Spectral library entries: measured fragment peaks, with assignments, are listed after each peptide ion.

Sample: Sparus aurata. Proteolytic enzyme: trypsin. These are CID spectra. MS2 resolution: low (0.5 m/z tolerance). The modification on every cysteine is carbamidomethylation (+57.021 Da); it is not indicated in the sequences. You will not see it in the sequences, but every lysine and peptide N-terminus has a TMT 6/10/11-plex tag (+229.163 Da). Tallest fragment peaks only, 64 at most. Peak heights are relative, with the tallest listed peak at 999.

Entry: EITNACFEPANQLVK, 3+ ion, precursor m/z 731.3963
	230.27/42
	358.12/70
	376.28/466 [y1]
	377.39/78 [y1 13C]
	475.39/232 [y2]
	487.58/57
	489.39/35
	490.52/36
	491.50/37
	499.91/348 [y7²⁺]
	530.35/55
	533.23/50
	558.67/40
	588.55/103 [y3]
	589.55/56
	597.73/139 [b8²⁺]
	623.63/40
	629.53/42
	643.58/67
	644.50/57
	699.52/101 [y4-NH3]
	700.47/51 [y4-NH3 13C]
	708.62/70
	715.69/48
	716.90/67
	717.86/85 [y10²⁺]
	718.70/118
	719.57/77
	721.80/294
	722.72/59
	724.52/49
	742.46/55
	743.55/58
	746.42/36
	747.16/395
	756.16/34
	758.57/52 [b5]
	803.07/197 [b12²⁺]
	816.59/46
	817.77/41
	842.71/41
	850.96/79
	851.82/49
	852.47/57
	859.57/559 [b13²⁺]
	872.58/63
	899.40/53
	900.55/48
	908.00/52
	908.90/999 [b14²⁺]
	918.34/53
	930.71/44
	973.32/206
	985.61/74
	998.67/123 [y7]
	1083.81/39
	1084.58/95
	1102.71/56
	1194.39/240 [b8]
	1195.55/43 [b8 13C]
	1302.14/42
	1302.83/88
	1303.67/61
	1304.81/38
Posterior probability: 99%